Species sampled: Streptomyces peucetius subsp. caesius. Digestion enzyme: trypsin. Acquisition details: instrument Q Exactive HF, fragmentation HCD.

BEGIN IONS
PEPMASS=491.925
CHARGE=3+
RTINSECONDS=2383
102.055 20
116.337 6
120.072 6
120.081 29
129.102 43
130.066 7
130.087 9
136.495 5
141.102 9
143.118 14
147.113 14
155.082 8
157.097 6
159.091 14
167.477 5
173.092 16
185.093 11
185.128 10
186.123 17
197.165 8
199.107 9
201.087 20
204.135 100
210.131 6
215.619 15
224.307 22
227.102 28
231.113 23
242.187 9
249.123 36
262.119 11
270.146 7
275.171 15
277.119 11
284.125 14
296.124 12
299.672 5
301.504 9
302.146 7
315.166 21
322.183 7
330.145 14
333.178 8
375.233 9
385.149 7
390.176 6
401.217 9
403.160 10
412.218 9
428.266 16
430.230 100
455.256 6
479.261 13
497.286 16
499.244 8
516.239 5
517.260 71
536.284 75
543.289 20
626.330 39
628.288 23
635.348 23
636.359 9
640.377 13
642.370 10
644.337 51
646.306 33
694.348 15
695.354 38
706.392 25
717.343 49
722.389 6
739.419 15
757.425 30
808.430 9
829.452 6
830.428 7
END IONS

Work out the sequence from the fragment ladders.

The precursor's neutral mass is 1472.753 Da, given m/z 491.925 and charge 3+.

The y ions, taken from the C-terminus, build up from water plus a proton (19.018):
y1 147.113: +128.095 = K
y2 204.135: +57.022 = G
y3 333.178: +129.043 = E
y4 430.230: +97.052 = P
y5 517.260: +87.030 = S
y6 646.306: +129.046 = E
y7 717.343: +71.037 = A
y8 830.428: +113.085 = L/I
Last y ion to MH+: 643.33 = residues left unassigned

From the N-terminus, the b series, with one proton (1.007) as its origin:
b2 242.187: +241.180 = possibly K + L/I (order not shown)
b3 428.266: +186.079 = W
b4 543.289: +115.023 = D
b5 644.337: +101.048 = T
b6 757.425: +113.088 = L/I

Combined: (241.180 Da)WDTLAESPEGK. These steps give only the mass of each gap. L = Leu or Ile.

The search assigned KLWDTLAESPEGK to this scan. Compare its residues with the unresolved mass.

241.180 = KL (calculated 241.179)
Whole peptide: calculated 1472.751 Da, measured 1472.753.

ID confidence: 0.99
Fragment assignments:
147.113	y1
204.135	y2
333.178	y3
430.230	y4
215.619	y4^2
517.260	y5
646.306	y6
717.343	y7
830.428	y8
242.187	b2
428.266	b3
543.289	b4
644.337	b5
757.425	b6
479.261	b8^2
129.102	y1-H2O
130.087	y1-NH3
186.123	y2-H2O
315.166	y3-H2O
412.218	y4-H2O
628.288	y6-H2O
626.330	b5-H2O
739.419	b6-H2O
157.097	int SP-CO
173.092	int AE-CO
185.093	int SP
185.128	int LA
199.107	int PE-CO
201.087	int AE
227.102	int PE
284.125	int PEG
385.149	int WDT-H2O
403.160	int WDT
102.055	imm E
159.091	imm W